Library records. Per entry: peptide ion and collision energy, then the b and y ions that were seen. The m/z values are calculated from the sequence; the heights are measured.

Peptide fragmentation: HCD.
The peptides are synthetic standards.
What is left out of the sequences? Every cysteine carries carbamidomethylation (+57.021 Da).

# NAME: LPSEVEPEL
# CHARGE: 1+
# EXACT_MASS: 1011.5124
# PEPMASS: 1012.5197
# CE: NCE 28
211.144 [4] <b2>
261.145 [4] <y2>
298.176 [3] <b3>
358.197 [34] <y3>
427.219 [20] <b4>
487.240 [8] <y4>
526.287 [29] <b5>
655.330 [100] <b6>
752.383 [3] <b7>
881.425 [10] <b8>
899.436 [6] <y8>

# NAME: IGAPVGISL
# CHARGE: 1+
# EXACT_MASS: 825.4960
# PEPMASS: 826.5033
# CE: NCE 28
171.113 [2] <b2>
219.134 [5] <y2>
242.150 [4] <b3>
339.203 [5] <b4>
389.239 [3] <y4>
438.271 [28] <b5>
488.308 [1] <y5>
495.293 [59] <b6>
585.361 [100] <y6>
608.377 [63] <b7>
656.398 [16] <y7>
695.409 [10] <b8>
713.419 [3] <y8>

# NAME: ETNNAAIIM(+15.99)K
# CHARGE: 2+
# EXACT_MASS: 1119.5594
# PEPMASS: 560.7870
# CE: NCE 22
147.113 [23] <y1>
231.098 [14] <b2>
294.148 [44] <y2>
345.140 [3] <b3>
388.720 [1] <y7++>
407.232 [80] <y3>
445.742 [15] <y8++>
459.183 [4] <b4>
496.266 [9] <y9++>
520.316 [63] <y4>
530.221 [13] <b5>
591.353 [100] <y5>
601.258 [4] <b6>
662.391 [42] <y6>
714.342 [6] <b7>
776.433 [18] <y7>
827.426 [2] <b8>
890.476 [26] <y8>
974.461 [3] <b9>

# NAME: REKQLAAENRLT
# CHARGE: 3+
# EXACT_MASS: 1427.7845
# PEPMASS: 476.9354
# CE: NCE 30
120.066 [7] <y1>
271.656 [12] <b4++>
286.151 [10] <b2>
328.198 [22] <b5++>
352.190 [2] <y6++>
363.716 [14] <b6++>
387.709 [1] <y7++>
389.251 [3] <y3>
399.235 [5] <b7++>
414.246 [29] <b3>
463.756 [3] <b8++>
503.294 [28] <y4>
520.778 [1] <b9++>
542.305 [23] <b4>
598.828 [5] <b10++>
632.336 [41] <y5>
655.389 [10] <b5>
703.373 [100] <y6>
726.426 [5] <b6>
774.410 [63] <y7>
797.463 [1] <b7>
887.495 [13] <y8>

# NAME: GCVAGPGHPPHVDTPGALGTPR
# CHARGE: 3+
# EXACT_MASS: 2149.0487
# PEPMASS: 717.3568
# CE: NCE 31
175.119 [4] <y1>
218.059 [76] <b2>
272.172 [4] <y2>
317.128 [29] <b3>
373.219 [1] <y3>
384.722 [8] <y8++>
388.165 [6] <b4>
417.190 [4] <b9++>
430.241 [7] <y4>
435.246 [1] <y9++>
445.186 [3] <b5>
534.246 [5] <b11++>
543.325 [5] <y5>
583.780 [3] <b12++>
610.823 [14] <y12++>
614.362 [2] <y6>
641.293 [4] <b13++>
659.349 [8] <y13++>
671.383 [7] <y7>
691.817 [2] <b14++>
707.875 [100] <y14++>
736.320 [7] <b8>
768.436 [31] <y8>
776.405 [5] <y15++>
804.916 [3] <y16++>
853.442 [20] <y17++>
869.484 [24] <y9>
881.953 [38] <y18++>
917.471 [48] <y19++>
967.006 [19] <y20++>
984.511 [19] <y10>
1067.484 [2] <b11>
1083.579 [8] <y11>
1220.638 [3] <y12>
1317.691 [11] <y13>
1414.744 [29] <y14>

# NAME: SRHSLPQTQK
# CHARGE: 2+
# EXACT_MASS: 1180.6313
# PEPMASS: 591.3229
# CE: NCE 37
147.113 [29] <y1>
244.140 [12] <b2>
275.171 [7] <y2>
291.161 [5] <b5++>
339.688 [8] <b6++>
376.219 [21] <y3>
381.199 [5] <b3>
403.717 [15] <b7++>
454.241 [7] <b8++>
468.231 [13] <b4>
581.315 [100] <b5>
601.330 [34] <y5>
678.368 [5] <b6>
714.414 [3] <y6>
806.427 [28] <b7>
907.474 [11] <b8>
938.505 [5] <y8>
1035.533 [10] <b9>

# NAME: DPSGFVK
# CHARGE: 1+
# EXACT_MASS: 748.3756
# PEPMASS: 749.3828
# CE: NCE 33
147.113 [9] <y1>
213.087 [4] <b2>
246.181 [12] <y2>
300.119 [4] <b3>
357.140 [14] <b4>
393.250 [9] <y3>
450.271 [14] <y4>
504.209 [39] <b5>
537.303 [9] <y5>
603.277 [18] <b6>
634.356 [100] <y6>

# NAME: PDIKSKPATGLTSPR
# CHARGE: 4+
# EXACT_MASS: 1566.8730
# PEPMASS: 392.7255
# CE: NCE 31
136.589 [4] <y2++>
175.119 [34] <y1>
180.106 [2] <y3++>
213.087 [55] <b2>
230.629 [5] <y4++>
256.153 [2] <b7+++>
271.153 [2] <b5++>
272.172 [64] <y2>
326.171 [12] <b3>
335.200 [5] <b6++>
343.201 [3] <y10+++>
359.204 [60] <y3>
383.727 [3] <b7++>
401.725 [2] <y8++>
419.245 [3] <b8++>
450.251 [1] <y9++>
454.266 [5] <b4>
460.251 [100] <y4>
469.769 [2] <b9++>
498.280 [20] <b10++>
554.822 [3] <b11++>
573.336 [5] <y5>
630.357 [4] <y6>
669.393 [3] <b6>
766.446 [2] <b7>
837.483 [2] <b8>
899.495 [6] <y9>

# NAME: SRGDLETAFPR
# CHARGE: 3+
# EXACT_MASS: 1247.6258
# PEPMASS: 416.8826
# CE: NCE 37
136.589 [2] <y2++>
175.119 [27] <y1>
208.598 [1] <b4++>
210.124 [2] <y3++>
244.140 [4] <b2>
272.172 [39] <y2>
301.162 [2] <b3>
416.189 [100] <b4>
419.240 [30] <y3>
490.277 [29] <y4>
529.273 [28] <b5>
591.325 [24] <y5>
658.315 [17] <b6>
759.363 [2] <b7>

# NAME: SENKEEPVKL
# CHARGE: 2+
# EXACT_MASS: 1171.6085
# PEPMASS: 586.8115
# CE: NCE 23
132.102 [1] <y1>
217.082 [15] <b2>
260.197 [46] <y2>
331.125 [4] <b3>
359.265 [2] <y3>
407.682 [6] <b7++>
456.318 [27] <y4>
457.217 [2] <b8++>
459.220 [6] <b4>
478.774 [49] <y8++>
521.264 [20] <b9++>
543.295 [3] <y9++>
585.361 [9] <y5>
588.262 [9] <b5>
714.403 [15] <y6>
717.305 [41] <b6>
814.358 [4] <b7>
842.498 [7] <y7>
913.426 [100] <b8>
956.541 [15] <y8>
1041.521 [2] <b9>

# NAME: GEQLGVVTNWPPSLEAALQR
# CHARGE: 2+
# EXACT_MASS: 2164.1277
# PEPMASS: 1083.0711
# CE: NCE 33
175.119 [4] <y1>
187.071 [5] <b2>
303.178 [3] <y2>
315.130 [12] <b3>
416.262 [3] <y3>
428.214 [3] <b4>
485.235 [5] <b5>
487.299 [3] <y4>
541.304 [4] <y10++>
558.336 [7] <y5>
584.304 [11] <b6>
683.372 [4] <b7>
687.378 [3] <y6>
784.420 [2] <b8>
800.462 [2] <y7>
887.495 [2] <y8>
898.463 [1] <b9>
984.547 [12] <y9>
1081.600 [100] <y10>
1084.542 [4] <b10>
1267.679 [16] <y11>
1381.722 [8] <y12>
1482.770 [15] <y13>
1581.838 [9] <y14>
1737.928 [2] <y16>

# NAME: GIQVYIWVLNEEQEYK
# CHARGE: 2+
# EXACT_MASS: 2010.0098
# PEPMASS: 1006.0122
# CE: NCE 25
147.113 [12] <y1>
171.113 [6] <b2>
299.171 [64] <b3>
310.176 [13] <y2>
398.240 [51] <b4>
439.219 [10] <y3>
561.303 [52] <b5>
567.277 [13] <y4>
674.387 [59] <b6>
696.320 [10] <y5>
825.362 [13] <y6>
860.466 [33] <b7>
920.959 [4] <y14++>
939.405 [67] <y7>
959.535 [37] <b8>
1052.490 [73] <y8>
1072.619 [16] <b9>
1151.558 [53] <y9>
1315.704 [4] <b11>
1337.637 [100] <y10>
1450.721 [43] <y11>
1613.785 [23] <y12>
1712.853 [5] <y13>